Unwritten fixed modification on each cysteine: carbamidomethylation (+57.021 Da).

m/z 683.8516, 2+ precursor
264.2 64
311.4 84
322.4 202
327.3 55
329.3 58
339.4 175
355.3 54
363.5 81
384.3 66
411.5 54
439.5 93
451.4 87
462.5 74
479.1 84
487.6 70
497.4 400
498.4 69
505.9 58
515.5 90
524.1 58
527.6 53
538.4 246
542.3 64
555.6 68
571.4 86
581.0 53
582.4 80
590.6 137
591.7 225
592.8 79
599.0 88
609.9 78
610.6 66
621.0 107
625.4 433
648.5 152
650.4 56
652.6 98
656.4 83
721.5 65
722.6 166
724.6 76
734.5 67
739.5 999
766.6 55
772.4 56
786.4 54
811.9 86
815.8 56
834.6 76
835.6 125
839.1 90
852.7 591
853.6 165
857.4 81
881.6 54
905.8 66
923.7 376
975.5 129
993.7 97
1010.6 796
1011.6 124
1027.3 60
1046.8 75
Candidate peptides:
1) GLSVSALNSSEFR (confidence 99%)
Mods: none
Elemental formula: C58H95N17O21
Precursor error: -0.1 ppm
Share of listed intensity explained: 65%
Cleavages seen: 10 of 12
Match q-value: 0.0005
Taxon: Drosophila melanogaster
Observed mass: 1365.689 Da
Labelled peaks:
322.4 y2
451.4 y3
538.4 y4
625.4 y5
739.5 y6
852.7 y7
923.7 y8
462.5 y8++
1010.6 y9
505.9 y9++
555.6 y10++
599.0 y11++
515.5 b6
721.5 y6-H2O
722.6 y6-NH3
834.6 y7-H2O
835.6 y7-NH3
993.7 y9-NH3
339.4 b4-H2O
497.4 b6-H2O
610.6 b7-H2O
724.6 b8-H2O
498.4 b6-H2O isotope
853.6 y7 isotope
1011.6 y9 isotope

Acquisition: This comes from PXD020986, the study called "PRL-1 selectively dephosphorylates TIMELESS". The sample under study is from Drosophila melanogaster. tagged TIM or PER with kinases, plus PRL-1 or PRL-1 dsRNA. Proteins were digested with trypsin. Precursors were fragmented using CID; instrument: LTQ Orbitrap Elite. MS2 resolution: low (0.5 m/z tolerance).